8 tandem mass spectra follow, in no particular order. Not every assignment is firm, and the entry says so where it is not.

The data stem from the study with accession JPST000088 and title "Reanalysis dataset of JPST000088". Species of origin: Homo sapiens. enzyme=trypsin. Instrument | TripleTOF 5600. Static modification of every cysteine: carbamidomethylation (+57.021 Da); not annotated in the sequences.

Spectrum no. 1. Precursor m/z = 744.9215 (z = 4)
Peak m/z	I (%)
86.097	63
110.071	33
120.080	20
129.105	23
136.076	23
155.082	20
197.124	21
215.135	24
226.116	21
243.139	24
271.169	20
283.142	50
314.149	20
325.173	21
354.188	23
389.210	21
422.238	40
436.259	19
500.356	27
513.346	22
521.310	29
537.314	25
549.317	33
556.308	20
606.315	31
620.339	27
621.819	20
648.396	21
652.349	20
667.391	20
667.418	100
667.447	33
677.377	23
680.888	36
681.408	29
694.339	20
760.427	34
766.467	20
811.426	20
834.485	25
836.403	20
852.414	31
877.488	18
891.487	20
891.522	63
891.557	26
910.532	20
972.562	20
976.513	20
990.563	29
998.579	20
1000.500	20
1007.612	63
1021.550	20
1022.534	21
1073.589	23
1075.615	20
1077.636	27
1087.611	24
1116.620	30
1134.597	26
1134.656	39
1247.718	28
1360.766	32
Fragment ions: 86.097: immonium L/I, 155.082: b2+, 283.142: PGQ internal, 422.238: PGPGL internal, 513.346: y5+, 521.310: PGPGLV internal, 606.315: b7+, 667.418: y7+, 680.888: y15++, 766.467: y8+, 891.487: b10+, 910.532: y10+, 972.562: b11-H2O+, 990.563: b11+, 1116.620: b13-H2O+, 1134.597: b13+, 1247.718: b14+, 1360.766: y15+
What it could be:
  GPPPSGIATLVSGIAGGAIPGQAPGSVPGPGLVK | highly likely
Monoisotopic mass: 2975.6444 Da | Residues the ladder does not order: G1-P2, P3-I7, A8-L10, S12-G13, A15-I19, P20-P24, G25-S26, P28-G29, P30-K34

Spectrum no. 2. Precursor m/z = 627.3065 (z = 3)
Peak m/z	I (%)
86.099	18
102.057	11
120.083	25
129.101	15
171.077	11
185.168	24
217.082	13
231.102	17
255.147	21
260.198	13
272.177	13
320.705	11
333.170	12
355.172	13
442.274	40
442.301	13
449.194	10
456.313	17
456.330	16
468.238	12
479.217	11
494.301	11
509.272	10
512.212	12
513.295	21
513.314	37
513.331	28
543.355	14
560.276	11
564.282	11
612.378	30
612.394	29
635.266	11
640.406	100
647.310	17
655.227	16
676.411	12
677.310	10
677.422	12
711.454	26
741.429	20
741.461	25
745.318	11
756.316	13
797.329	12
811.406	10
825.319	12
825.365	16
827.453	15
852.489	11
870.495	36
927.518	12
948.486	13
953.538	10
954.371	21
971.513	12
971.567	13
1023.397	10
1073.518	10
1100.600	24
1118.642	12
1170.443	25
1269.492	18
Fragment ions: 86.099: immonium L/I, 120.083: immonium F, 260.198: y2+, 272.177: y5++, 320.705: y6++, 456.313: y4+, 479.217: FTET internal, 494.301: PSPVL internal, 543.355: y5+, 640.406: y6+, 741.461: y7+, 852.489: y8-H2O+, 870.495: y8+, 953.538: y9-H2O+, 1100.600: y10-H2O+
What it could be:
  ANSTSDSVFTETPSPVLK | highly likely
Monoisotopic mass: 1878.9211 Da | Residues the ladder does not order: A1-T10, P15-V16, L17-K18

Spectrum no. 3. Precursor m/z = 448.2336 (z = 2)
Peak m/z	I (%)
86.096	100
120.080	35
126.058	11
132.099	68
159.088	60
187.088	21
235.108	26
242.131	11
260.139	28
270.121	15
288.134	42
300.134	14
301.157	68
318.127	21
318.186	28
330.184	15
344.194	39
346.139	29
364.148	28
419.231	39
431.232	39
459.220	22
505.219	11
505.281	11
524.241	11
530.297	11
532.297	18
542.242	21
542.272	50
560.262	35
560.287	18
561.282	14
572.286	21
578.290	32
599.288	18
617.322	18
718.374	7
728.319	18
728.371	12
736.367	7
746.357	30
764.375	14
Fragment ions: 86.096: immonium L/I, 120.080: immonium F, 318.186: y2+, 346.139: b3-H2O+, 364.148: b3+, 419.231: y3+, 459.220: b4-H2O+, 560.287: b5-H2O+, 578.290: b5+, 746.357: b6-H2O+, 764.375: b6+
What it could be:
  ESFLTWL | highly likely
Monoisotopic mass: 894.4487 Da | Residues the ladder does not order: E1-F3

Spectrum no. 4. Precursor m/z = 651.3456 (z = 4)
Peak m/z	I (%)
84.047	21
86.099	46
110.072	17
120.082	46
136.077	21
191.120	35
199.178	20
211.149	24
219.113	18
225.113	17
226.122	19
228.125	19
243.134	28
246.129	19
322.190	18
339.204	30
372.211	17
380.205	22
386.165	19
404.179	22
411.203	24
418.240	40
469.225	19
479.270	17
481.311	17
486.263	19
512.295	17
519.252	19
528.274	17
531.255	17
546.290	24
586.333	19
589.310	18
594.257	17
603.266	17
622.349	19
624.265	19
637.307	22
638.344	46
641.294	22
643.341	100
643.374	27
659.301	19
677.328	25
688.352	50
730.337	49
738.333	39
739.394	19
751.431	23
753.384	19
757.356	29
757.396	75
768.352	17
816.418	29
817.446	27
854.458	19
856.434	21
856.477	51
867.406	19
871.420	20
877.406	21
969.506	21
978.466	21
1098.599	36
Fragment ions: 120.082: immonium F, 339.204: PLQ internal, 386.165: b5-H2O+, 404.179: b5+, 411.203: NPQA internal, 528.274: y5-H2O+, 546.290: y5+, 643.341: y6+, 659.301: b8-H2O+, 730.337: b9-H2O+, 757.396: y7+, 854.458: y16++, 877.406: b10-H2O+, 978.466: b11-H2O+, 1098.599: y10+
What it could be:
  SSGTASSVAFTPLQGLEIVNPQAAEK | about even

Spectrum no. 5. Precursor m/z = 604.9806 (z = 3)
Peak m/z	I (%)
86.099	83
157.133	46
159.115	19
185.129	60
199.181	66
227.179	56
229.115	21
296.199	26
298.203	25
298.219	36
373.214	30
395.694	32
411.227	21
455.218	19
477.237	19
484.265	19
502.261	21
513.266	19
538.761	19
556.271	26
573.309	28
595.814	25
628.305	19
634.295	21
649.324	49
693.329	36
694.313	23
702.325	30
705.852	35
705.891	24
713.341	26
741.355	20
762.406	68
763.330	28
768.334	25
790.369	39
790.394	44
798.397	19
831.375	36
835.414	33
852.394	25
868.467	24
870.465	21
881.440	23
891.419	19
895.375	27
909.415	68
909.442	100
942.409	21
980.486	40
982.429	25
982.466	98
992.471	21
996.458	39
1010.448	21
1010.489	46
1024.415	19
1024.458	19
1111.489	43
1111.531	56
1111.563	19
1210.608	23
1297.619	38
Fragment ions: 86.099: immonium L/I, 199.181: a2+, 227.179: b2+, 992.471: b8-H2O+, 1010.489: b8+, 1111.531: b9+, 1210.608: b10+, 1297.619: b11+
What it could be:
  LLQETMYMTVSIIDR | highly likely
Monoisotopic mass: 1811.9161 Da | Residues the ladder does not order: Q3-M8, I12-R15

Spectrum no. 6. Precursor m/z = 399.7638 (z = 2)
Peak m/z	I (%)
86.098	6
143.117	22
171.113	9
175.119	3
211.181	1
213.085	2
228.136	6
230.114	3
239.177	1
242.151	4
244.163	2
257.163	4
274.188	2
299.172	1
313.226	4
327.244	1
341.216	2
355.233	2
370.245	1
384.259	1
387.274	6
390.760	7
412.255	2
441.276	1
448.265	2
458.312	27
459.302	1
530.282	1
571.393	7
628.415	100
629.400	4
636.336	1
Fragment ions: 86.098: immonium L/I, 143.117: a2+, 171.113: b2+, 175.119: y1+, 228.136: b3+, 242.151: GLA internal, 257.163: y2-NH3+, 274.188: y2+, 313.226: a4+, 341.216: b4+, 355.233: IGLA internal, 370.245: y3-NH3+, 384.259: a5+, 387.274: y3+, 390.760: parent-H2O++, 412.255: b5+, 441.276: y4-NH3+, 458.312: y4+, 571.393: y5+, 628.415: y6+
What it could be:
  GIGLAIVR | almost certain
Monoisotopic mass: 797.5123 Da | Residues the ladder does not order: G1-I2

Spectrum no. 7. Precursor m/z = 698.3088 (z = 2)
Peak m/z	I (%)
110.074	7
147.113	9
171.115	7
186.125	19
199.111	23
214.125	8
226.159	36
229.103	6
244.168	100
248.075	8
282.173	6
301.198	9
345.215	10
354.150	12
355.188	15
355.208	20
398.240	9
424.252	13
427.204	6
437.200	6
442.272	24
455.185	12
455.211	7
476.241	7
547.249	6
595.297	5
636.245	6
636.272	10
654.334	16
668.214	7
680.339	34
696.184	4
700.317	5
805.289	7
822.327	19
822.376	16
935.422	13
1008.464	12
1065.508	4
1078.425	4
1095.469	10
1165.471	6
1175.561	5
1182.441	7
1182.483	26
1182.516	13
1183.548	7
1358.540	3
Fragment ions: 147.113: y1+, 186.125: a2+, 476.241: y4+, 636.272: y5+, 935.422: y7+, 1078.425: y8-NH3+, 1095.469: y8+, 1165.471: y9-NH3+, 1182.516: y9+
What it could be:
  NVSCLWCNTNK | highly likely
Monoisotopic mass: 1394.6071 Da | Residues the ladder does not order: N1-V2, L5-W6, N8-N10

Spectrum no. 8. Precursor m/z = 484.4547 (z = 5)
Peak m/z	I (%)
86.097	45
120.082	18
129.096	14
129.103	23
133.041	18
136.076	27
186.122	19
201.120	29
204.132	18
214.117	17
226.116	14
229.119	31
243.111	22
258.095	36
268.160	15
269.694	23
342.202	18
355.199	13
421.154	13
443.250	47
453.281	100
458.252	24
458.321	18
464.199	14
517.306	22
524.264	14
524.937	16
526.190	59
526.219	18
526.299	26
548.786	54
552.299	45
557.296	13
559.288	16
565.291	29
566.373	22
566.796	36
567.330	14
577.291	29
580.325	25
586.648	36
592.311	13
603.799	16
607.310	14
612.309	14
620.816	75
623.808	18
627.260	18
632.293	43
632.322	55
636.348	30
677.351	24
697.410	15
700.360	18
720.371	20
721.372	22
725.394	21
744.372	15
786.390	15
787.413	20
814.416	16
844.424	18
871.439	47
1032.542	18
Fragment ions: 86.097: immonium L/I, 129.103: y1-H2O+, 204.132: y2+, 243.111: b3+, 526.299: b6+, 548.786: y11++, 565.291: y18+++, 577.291: y12++, 636.348: b7-H2O+, 677.351: y7+, 725.394: b8+, 814.416: y8+, 871.439: y9+
What it could be:
  GGQIGLQAPGLSVSGPQGHLESGSGK | highly likely
Monoisotopic mass: 2417.2299 Da | Residues the ladder does not order: G1-Q3, I4-L6, Q7-A8, P9-S14, P16-Q17, L20-S24, G25-K26